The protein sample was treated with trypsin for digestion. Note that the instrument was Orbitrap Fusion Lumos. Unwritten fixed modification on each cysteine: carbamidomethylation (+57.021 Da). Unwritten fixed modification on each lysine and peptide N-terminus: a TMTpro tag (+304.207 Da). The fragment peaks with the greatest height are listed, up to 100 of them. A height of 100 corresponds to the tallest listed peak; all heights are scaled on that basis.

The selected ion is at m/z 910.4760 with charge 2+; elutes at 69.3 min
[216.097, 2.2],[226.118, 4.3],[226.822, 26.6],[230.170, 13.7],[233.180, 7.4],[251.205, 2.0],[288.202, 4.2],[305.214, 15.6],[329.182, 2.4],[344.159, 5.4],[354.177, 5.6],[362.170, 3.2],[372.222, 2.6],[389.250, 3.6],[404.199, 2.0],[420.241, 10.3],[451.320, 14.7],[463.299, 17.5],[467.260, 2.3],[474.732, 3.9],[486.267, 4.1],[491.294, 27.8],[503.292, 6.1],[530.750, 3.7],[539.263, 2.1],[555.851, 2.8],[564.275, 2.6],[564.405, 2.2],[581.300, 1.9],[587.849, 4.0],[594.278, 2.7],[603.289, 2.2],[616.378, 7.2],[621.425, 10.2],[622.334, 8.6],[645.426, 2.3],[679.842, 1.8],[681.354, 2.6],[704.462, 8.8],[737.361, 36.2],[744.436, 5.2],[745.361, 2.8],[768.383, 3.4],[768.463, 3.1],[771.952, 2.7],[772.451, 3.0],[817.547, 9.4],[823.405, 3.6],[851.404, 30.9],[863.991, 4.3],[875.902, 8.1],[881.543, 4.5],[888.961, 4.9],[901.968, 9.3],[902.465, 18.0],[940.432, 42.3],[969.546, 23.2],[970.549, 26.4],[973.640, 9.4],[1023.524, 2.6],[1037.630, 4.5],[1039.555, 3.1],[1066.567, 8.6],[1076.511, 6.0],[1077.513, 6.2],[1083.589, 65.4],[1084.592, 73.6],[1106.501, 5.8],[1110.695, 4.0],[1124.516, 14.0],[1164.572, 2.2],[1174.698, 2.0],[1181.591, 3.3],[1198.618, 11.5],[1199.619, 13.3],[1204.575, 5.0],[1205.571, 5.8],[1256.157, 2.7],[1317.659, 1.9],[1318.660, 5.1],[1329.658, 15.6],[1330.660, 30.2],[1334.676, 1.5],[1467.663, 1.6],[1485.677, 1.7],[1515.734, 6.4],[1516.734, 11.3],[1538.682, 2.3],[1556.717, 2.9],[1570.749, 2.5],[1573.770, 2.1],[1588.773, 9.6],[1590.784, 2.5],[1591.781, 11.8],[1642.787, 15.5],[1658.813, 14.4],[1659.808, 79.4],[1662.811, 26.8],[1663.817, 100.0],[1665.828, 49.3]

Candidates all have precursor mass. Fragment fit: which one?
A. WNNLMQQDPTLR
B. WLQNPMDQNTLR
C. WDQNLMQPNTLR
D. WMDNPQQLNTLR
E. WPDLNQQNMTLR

Final answer: D, WMDNPQQLNTLR.

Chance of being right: 0.99
Explained peaks:
288.202	y(2)
305.214	tag ion
329.182	LNT internal
354.177	PQQ internal
372.222	y(3)-NH3
389.250	y(3)
463.299	a(1)
467.260	PQQL internal
486.267	y(4)-NH3
491.294	b(1)
503.292	y(4)
581.300	PQQLN internal
616.378	y(5)
622.334	b(2)
737.361	b(3)
744.436	y(6)
823.405	a(4)
851.404	b(4)
901.968	precursor-NH3++
902.465	precursor-NH3++ isotope
969.546	y(8)
970.549	y(8) isotope
1066.567	y(9)-NH3
1076.511	b(6)
1077.513	b(6) isotope
1083.589	y(9)
1084.592	y(9) isotope
1181.591	y(10)-NH3
1198.618	y(10)
1199.619	y(10) isotope
1204.575	b(7)
1205.571	b(7) isotope
1317.659	b(8)
1329.658	y(11)
1515.734	b(10)-NH3
1516.734	b(10)-NH3 isotope
Probable co-eluting peptide: DFGGSGDPSPYTAHGVLM(ox)GIK, charge 3, m/z 910.81; its peaks: y(1) 451.320, y(2) 564.405, y(3) 621.425, b(4) 681.354, b(5) 768.383, y(4) 768.463, y(5) 881.543, b(7) 940.432, y(7) 1037.630, b(9) 1124.516, y(8) 1174.698, b(12) 1485.677, b(13) 1556.717